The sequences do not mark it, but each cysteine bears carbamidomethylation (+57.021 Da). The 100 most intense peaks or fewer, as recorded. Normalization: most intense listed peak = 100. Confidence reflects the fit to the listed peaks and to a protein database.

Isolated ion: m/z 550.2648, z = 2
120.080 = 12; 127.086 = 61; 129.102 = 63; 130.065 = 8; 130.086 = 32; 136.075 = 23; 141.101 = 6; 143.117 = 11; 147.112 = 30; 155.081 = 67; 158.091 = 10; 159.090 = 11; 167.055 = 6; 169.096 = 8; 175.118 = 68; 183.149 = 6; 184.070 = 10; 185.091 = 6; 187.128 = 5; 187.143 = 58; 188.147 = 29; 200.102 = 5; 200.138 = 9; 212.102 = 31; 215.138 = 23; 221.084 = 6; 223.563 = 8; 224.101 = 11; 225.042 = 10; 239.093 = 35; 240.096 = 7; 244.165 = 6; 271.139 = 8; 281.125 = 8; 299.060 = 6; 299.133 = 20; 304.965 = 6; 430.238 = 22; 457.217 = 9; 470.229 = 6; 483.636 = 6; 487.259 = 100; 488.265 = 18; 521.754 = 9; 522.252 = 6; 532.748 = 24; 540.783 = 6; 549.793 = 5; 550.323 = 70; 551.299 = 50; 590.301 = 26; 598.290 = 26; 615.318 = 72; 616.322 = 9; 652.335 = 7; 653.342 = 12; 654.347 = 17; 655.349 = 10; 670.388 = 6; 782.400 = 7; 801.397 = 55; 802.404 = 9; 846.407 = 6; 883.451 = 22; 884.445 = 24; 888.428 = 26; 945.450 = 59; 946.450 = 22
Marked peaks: 127.086 -> a2; 155.081 -> b2; 158.091 -> y1-NH3; 159.090 -> imm(W); 175.118 -> y1; 185.091 -> int. PS; 212.102 -> b3; 271.139 -> a4; 281.125 -> b4-H2O; 299.133 -> b4; 430.238 -> y4; 470.229 -> y5-NH3; 487.259 -> y5; 488.265 -> y5 isotope; 521.754 -> y10++; 522.252 -> y10++ isotope; 598.290 -> y6-NH3; 615.318 -> y6; 616.322 -> y6 isotope; 801.397 -> y7; 802.404 -> y7 isotope; 888.428 -> y8; 945.450 -> y9; 946.450 -> y9 isotope
Possible sequences:
#1 GPGSWQGPSAR	99%
Modifications: none
Chemical formula: C47H70N16O15
Monoisotopic mass: 1098.5207 Da
Precursor mass error: -5.1 ppm
Backbone bonds with an ion: 8 of 10
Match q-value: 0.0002
Protein's organism: Mus musculus
Observed mass: 1098.515 Da
Residues whose order the peaks leave open: P8-A10

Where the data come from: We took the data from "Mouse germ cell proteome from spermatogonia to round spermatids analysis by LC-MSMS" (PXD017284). The origin of the sample is Mus musculus. Sample conditions: material: male germ cells; fraction: fraction 3. Protein digestion was performed with trypsin. How were the spectra acquired? On Q Exactive HF, using HCD.